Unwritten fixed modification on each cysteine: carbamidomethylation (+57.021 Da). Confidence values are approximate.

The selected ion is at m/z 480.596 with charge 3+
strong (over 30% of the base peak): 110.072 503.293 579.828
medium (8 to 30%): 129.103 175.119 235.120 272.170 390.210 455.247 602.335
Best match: SGHKREEILGSAR, probability 90%
Modified residues: none
Matched intensity: 73%
Cleavages seen: 4 of 12
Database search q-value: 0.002
Protein's organism: Caulobacter vibrioides
Measured neutral mass: 1438.766 Da
Peak assignments: 175.119 -> y1 | 390.210 -> y4 | 503.293 -> y5 | 579.828 -> y10^2 | 110.072 -> immonium H

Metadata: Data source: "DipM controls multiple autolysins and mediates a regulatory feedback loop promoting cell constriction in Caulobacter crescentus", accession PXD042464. Taxon: Caulobacter vibrioides. The sample: strain: NA1000 derivative; material: cells; extract: anti-FLAG co-immunoprecipitation after formaldehyde crosslinking. The enzyme used for digestion was trypsin. Setup: Q Exactive Plus, HCD.